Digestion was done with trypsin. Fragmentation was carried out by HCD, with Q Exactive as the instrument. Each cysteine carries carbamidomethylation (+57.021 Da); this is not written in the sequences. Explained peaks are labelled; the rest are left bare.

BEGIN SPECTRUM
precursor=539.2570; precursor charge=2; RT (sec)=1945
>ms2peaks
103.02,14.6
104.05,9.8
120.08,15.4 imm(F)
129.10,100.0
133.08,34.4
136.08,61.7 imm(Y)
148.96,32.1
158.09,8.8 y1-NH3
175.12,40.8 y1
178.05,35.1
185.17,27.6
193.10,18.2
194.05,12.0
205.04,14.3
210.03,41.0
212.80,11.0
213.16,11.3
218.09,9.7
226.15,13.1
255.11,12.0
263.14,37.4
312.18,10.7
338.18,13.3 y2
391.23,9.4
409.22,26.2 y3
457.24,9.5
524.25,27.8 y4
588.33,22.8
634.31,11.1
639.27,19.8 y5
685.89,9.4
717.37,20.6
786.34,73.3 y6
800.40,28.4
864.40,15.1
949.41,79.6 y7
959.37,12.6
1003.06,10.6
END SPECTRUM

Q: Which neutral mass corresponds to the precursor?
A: First m/z − 1.00728, then × 2: 1076.499 Da.

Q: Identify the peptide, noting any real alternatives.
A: KYFDDAYR
Confidence: 0.90

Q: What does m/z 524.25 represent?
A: Peak at m/z 524.25, assigned y4: the last 4 residues (DAYR), charge 1+.